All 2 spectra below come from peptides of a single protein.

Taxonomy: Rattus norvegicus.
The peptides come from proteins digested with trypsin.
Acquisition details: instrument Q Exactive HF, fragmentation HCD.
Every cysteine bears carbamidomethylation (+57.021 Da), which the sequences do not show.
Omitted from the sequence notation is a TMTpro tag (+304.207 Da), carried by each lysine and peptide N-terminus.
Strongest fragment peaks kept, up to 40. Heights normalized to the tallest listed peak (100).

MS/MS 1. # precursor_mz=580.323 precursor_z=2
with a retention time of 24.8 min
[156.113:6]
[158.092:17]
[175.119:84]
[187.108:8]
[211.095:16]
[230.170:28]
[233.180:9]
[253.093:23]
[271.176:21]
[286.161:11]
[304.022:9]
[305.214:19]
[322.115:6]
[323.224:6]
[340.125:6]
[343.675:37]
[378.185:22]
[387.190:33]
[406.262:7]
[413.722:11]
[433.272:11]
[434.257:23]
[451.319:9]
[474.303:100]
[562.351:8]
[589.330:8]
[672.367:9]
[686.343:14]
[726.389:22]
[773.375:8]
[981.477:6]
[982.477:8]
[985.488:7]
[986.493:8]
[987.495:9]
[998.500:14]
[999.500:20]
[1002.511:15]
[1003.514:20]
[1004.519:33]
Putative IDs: {"EHDSVLR": "99%"}
Fragment annotation:
175.119,y1
474.303,y4
589.330,y5
726.389,y6
434.257,b1
686.343,b3
773.375,b4
387.190,b4++
158.092,y1-NH3
271.176,y2-NH3
286.161,y5-H2O++
378.185,b4-H2O++
406.262,a1
187.108,internal SV
253.093,internal HD
322.115,internal HDS-H2O
340.125,internal HDS
305.214,tag ion

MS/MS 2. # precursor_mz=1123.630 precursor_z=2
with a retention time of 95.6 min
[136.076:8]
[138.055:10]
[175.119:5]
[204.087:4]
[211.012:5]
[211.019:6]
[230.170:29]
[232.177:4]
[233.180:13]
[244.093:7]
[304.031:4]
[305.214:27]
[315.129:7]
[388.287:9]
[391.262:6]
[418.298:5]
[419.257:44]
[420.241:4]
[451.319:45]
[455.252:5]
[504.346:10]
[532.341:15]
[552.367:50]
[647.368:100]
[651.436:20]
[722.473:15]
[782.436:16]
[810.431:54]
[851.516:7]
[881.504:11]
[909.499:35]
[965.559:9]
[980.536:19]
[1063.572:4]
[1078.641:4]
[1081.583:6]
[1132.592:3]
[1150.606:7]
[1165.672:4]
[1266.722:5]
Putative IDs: {"NLDYVATSINEAVTK": "99%"}
Fragment annotation:
451.319,y1
552.367,y2
651.436,y3
722.473,y4
851.516,y5
965.559,y6
1078.641,y7
1165.672,y8
1266.722,y9
419.257,b1
532.341,b2
647.368,b3
810.431,b4
909.499,b5
980.536,b6
1081.583,b7
1063.572,b7-H2O
1150.606,b8-H2O
391.262,a1
504.346,a2
782.436,a4
881.504,a5
244.093,internal NE
315.129,internal NEA
136.076,imm. Y
305.214,tag ion

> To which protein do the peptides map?
Aspartate aminotransferase, cytoplasmic (Got1, P13221).

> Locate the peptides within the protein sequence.
EHDSVLR (277-283), NLDYVATSINEAVTK (397-411).

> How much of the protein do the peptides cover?
22 of 413 amino acid residues (5%).